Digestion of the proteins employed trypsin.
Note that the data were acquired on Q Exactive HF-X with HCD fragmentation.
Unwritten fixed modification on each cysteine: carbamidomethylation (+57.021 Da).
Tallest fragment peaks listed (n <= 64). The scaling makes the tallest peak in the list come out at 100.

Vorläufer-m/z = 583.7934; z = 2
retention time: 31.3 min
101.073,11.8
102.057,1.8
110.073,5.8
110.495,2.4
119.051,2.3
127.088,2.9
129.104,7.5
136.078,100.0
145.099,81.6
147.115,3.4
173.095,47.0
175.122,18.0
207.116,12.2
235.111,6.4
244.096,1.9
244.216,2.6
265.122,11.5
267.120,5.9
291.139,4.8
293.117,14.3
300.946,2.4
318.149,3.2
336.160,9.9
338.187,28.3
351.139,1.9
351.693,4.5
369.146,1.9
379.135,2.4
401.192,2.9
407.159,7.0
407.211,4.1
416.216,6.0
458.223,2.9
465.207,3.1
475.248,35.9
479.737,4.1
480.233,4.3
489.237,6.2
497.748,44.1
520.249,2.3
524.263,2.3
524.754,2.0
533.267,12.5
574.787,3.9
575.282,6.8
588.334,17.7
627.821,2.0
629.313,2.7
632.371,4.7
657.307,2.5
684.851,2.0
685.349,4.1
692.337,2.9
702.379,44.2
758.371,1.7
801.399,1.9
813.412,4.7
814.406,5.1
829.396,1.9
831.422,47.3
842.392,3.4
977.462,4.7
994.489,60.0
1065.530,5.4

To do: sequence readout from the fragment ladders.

Precursor (2+) at m/z 583.7934: neutral mass 1165.572 Da.

y ions: C-terminus first, starting mass water plus a proton (19.018):
y1 175.122: +156.104 = R
y2 338.187: +163.065 = Y
y3 475.248: +137.061 = H
y4 588.334: +113.086 = L/I
y5 702.379: +114.045 = N
y6 831.422: +129.043 = E
y7 994.489: +163.067 = Y
y8 1065.530: +71.041 = A
From the end of the y ladder to the whole peptide (MH+): 101.05 = T

The b series is read from the N-terminus and starts from a proton (1.007):
b2 173.095: +172.088 = a gap that could be A + T
b3 336.160: +163.065 = Y
b4 465.207: +129.047 = E
b6 692.337: +227.130 = a gap that could be A + R, or L/I + N, or Q + V
b7 829.396: +137.059 = H
From the final b ion to the whole peptide (MH+ minus water): 319.17 = a gap that could be R + Y

The match is the peptide TAYENLHYR. Its calculated mass is 1165.552 Da. The masses do not tell L from I, so that choice is not read from the ladders.

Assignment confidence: very strong
Marked peaks:
m/z 102.057: immonium E
m/z 110.073: immonium H
m/z 136.078: immonium Y
m/z 145.099: a2
m/z 173.095: b2
m/z 175.122: y1
m/z 207.116: internal AY-CO
m/z 235.111: internal AY
m/z 244.096: internal EN
m/z 265.122: internal YE-CO
m/z 293.117: internal YE
m/z 318.149: b3-H2O
m/z 336.160: b3
m/z 338.187: y2
m/z 351.693: y5^2+
m/z 407.211: y6-H2O^2+
m/z 416.216: y6^2+
m/z 458.223: y3-NH3
m/z 465.207: b4
m/z 475.248: y3
m/z 489.237: y7-NH3^2+
m/z 497.748: y7^2+
m/z 520.249: internal YENL
m/z 524.263: y8-H2O^2+
m/z 524.754: y8-NH3^2+
m/z 533.267: y8^2+
m/z 574.787: parent-H2O^2+
m/z 575.282: parent-NH3^2+
m/z 588.334: y4
m/z 685.349: y5-NH3
m/z 692.337: b6
m/z 702.379: y5
m/z 801.399: a7
m/z 813.412: y6-H2O
m/z 829.396: b7
m/z 831.422: y6
m/z 977.462: y7-NH3
m/z 994.489: y7
m/z 1065.530: y8